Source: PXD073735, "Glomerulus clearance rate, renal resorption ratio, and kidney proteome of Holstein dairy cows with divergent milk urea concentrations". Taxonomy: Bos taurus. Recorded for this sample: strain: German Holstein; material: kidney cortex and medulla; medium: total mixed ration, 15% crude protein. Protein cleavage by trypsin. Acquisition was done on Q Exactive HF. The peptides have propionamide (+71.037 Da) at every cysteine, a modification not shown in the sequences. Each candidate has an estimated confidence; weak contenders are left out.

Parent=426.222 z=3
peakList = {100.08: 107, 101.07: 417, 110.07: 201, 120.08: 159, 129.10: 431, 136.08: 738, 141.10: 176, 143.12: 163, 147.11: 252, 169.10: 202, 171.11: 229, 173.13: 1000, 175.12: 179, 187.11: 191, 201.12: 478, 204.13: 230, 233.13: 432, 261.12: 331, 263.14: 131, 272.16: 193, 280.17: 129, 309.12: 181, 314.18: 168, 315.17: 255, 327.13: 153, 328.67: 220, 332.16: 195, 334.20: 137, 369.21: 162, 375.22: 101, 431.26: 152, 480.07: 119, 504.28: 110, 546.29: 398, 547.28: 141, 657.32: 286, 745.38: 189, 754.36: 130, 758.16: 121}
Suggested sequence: SLAPYAQDVQGK
P(correct): 99%
Modifications: none; Explained intensity: 74%; Protein: Apolipoprotein A-IV (APOA4, Q32PJ2); Order not shown by the fragments: S1-L2, A6-Q7, V9-Q10
Identified fragments: a(2) (173.13); imm Y (136.08); b(2) (201.12); internal PY-CO (233.13); y(1)-H2O (129.10); imm Q (101.07); y(5) (546.29); internal PY (261.12); y(6)-NH3 (657.32); y(3)-NH3 (315.17); y(1) (147.11); y(2) (204.13); y(6)-H2O++ (328.67); internal AP (169.10); internal APY (332.16); b(3) (272.16); y(2)-NH3 (187.11); y(7) (745.38); internal AP-CO (141.10); y(3)-H2O (314.18); b(4) (369.21); y(4) (431.26)